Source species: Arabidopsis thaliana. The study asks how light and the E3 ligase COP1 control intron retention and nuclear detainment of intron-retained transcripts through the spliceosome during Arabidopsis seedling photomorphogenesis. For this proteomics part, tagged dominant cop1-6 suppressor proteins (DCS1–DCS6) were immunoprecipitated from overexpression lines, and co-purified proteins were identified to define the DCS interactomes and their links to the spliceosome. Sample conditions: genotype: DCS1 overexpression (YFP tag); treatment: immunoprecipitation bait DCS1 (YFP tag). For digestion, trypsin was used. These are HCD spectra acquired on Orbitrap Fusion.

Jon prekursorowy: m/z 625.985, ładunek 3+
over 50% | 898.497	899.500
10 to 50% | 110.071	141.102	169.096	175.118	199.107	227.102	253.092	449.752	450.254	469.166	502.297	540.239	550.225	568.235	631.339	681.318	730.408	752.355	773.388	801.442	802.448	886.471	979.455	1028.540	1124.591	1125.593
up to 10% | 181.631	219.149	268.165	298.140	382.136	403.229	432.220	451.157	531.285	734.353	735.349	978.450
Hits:
  HDESVIAPEPAVEVVER | 99%
Modified residues: none
Share of listed intensity explained: 67%
From protein: Reticulon-like protein B1 (RTNLB1, Q9SUR3)
Residues: 7-23
Fragment assignments:
m/z 898.497: y8
m/z 752.355: b7
m/z 227.102: internal PE
m/z 568.235: b5
m/z 449.752: y8^2+
m/z 681.318: b6
m/z 199.107: internal PE-CO
m/z 730.408: y6
m/z 631.339: y5
m/z 169.096: internal AP
m/z 550.225: b5-H2O
m/z 801.442: y7
m/z 141.102: internal AP-CO
m/z 253.092: b2
m/z 502.297: y4
m/z 1124.591: y10
m/z 175.118: y1
m/z 540.239: a5
m/z 469.166: b4
m/z 110.071: Imm-H
m/z 298.140: internal APE
m/z 978.450: b9
m/z 451.157: b4-H2O
m/z 382.136: b3
m/z 268.165: internal PAV
m/z 403.229: y3